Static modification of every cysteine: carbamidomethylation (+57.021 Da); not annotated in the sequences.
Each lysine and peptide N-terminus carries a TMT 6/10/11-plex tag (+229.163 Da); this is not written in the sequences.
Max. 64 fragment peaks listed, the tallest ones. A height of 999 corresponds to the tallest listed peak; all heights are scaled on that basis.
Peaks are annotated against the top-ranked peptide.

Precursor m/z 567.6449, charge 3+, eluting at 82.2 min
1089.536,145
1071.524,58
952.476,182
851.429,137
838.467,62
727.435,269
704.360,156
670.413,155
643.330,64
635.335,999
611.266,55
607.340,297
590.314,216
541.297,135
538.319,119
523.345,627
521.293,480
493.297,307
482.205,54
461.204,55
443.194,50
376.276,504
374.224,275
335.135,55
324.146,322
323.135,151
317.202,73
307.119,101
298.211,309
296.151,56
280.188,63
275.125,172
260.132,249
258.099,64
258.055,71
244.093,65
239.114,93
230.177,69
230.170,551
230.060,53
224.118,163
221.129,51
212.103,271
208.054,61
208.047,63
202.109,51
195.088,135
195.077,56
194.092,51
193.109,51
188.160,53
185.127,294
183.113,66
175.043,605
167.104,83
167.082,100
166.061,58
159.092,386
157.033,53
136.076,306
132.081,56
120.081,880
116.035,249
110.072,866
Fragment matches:
- 376.28: y1 +K
- 523.35: y2 +F
- 670.41: y3 +F
- 727.44: y4 +G
- 317.20: b1 +S
- 374.22: b2 +G
- 521.29: b3 +F
- 635.34: b4 +N
- 838.47: y5-NH3
- 493.30: a3
- 607.34: a4
- 120.08: immonium F
- 230.17: whole tag
Candidate sequences: {"SGFNPNQGFFK": "firm, 99%"}
PTMs: only the fixed ones | Calculated mass: 1699.9088 Da | Mass error: +2.4 ppm | Intensity explained: 42% | Protein match: Ubiquitin-protein ligase E3C (UBE3C, Q15386) | Position in protein: 783-793 | Stretches of unproven order: P5-Q7

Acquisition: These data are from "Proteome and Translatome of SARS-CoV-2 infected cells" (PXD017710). Sample: Homo sapiens. Recorded for this sample: run type: fraction series; material: cells; fraction: 7. Digestion enzyme: trypsin. Run on Q Exactive HF, fragmented with HCD.